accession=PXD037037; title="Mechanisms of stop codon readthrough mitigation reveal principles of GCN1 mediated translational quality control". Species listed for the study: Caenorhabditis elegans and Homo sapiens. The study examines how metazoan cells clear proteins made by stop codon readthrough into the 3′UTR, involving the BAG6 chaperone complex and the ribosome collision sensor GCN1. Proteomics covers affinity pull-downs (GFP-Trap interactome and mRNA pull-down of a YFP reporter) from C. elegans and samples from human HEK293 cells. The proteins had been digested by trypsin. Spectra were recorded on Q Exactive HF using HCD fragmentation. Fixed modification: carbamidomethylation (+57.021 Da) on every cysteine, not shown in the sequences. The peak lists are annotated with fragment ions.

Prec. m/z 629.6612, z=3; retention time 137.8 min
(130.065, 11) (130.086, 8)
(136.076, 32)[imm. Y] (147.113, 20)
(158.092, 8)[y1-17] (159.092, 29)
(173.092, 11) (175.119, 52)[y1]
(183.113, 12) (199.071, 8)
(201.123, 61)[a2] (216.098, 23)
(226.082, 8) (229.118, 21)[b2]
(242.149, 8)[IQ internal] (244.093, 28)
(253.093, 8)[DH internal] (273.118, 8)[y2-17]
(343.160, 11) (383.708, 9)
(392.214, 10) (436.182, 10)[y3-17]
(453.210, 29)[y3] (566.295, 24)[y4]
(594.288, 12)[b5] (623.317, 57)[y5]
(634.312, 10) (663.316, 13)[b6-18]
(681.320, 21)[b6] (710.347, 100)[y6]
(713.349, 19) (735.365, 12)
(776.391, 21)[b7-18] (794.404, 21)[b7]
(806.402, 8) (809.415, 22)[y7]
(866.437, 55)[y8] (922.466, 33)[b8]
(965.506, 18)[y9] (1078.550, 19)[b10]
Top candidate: DLIDHSIQVGVSGLYDR
Chance of being right: 99%
Calculated mass: 1885.9534 Da
Error: +4.4 ppm
Intensity explained: 73%
Bonds covered: 12 of 16
Species: Caenorhabditis elegans
Measured neutral mass: 1885.962 Da
Residues whose order the peaks leave open: D1-L2, I3-H5, Y15-D16